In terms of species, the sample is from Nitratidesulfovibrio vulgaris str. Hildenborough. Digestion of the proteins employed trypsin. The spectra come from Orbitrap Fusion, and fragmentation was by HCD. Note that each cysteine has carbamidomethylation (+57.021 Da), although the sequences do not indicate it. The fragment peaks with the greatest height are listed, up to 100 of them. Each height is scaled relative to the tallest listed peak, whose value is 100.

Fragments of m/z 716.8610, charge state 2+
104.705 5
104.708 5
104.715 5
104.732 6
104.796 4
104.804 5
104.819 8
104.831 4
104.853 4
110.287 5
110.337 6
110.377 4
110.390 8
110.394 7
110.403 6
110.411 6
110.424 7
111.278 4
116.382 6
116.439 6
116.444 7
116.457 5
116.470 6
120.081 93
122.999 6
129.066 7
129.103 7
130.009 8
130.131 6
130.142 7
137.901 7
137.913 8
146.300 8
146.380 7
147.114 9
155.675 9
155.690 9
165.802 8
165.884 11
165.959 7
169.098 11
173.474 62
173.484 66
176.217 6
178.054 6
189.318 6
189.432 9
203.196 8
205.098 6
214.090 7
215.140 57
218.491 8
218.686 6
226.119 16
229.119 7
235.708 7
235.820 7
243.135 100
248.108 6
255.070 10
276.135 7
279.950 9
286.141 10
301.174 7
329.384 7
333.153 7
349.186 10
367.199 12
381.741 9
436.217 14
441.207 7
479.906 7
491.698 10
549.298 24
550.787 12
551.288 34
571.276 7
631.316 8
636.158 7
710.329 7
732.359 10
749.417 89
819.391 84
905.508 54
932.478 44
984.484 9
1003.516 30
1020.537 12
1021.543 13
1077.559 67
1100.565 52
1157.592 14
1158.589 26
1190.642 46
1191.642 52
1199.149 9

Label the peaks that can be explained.
mz,ion
120.081,F immonium
129.066,b2
129.103,y1-H2O
147.114,y1
226.119,int GPA
276.135,b3
333.153,b4
367.199,y3
550.787,y10(2+)
631.316,y5
732.359,y6
819.391,y7
932.478,y8
1003.516,y9
1100.565,y10
1157.592,y11

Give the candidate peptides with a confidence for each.
GAFGPALSTTYGYK
Estimated confidence: 0.99
Likely co-fragmented peptide: IELGDGVSIISSSR, charge 2, m/z 716.89; its peaks: b2 243.135, y3 349.186, y4 436.217, y5 549.298, y7 749.417, y9 905.508, y10 1020.537, y11 1077.559, y12 1190.642